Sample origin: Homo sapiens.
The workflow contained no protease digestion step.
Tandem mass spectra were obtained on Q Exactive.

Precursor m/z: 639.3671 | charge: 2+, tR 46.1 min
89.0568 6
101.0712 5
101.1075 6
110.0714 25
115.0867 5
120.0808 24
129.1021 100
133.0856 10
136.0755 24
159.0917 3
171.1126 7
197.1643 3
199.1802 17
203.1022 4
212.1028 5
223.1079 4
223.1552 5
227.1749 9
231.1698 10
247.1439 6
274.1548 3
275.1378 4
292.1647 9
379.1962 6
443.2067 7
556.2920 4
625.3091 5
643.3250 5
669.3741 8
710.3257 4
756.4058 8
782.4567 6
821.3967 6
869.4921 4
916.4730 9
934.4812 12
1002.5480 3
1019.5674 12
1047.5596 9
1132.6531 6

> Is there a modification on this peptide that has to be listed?
No, nothing to report.

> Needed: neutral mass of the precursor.
Mass (neutral) 1276.720 Da, computed as (m/z − 1.00728) × 2.

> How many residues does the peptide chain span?
A total of 11 residues.

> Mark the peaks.
- y2 +IV, 231.1698
- b2 +KY, 292.1647
- b3 +S, 379.1962
- b7, 821.3967
- b8 +L, 934.4812
- b9 +L, 1047.5596
- b2-H2O, 274.1548
- b2-NH3, 275.1378
- b8-H2O, 916.4730
- a1, 101.1075
- a9, 1019.5674
- internal PNCK, 443.2067
- internal PNCKL, 556.2920
- internal PNCKLL, 669.3741
- imm(Y), 136.0755

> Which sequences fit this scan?
KYSPNCKLLIV
Confidence: near certain
Other contenders: none found

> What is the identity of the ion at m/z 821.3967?
What appears at m/z 821.3967 is b7, namely the first 7 residues (KYSPNCK), charge 1+.

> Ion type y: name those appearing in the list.
y2.

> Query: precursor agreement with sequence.
By calculation the m/z is 639.3679, which means an error of -1.3 ppm.

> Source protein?
L-lactate dehydrogenase A chain (LDHA, P00338), residues 126 to 136.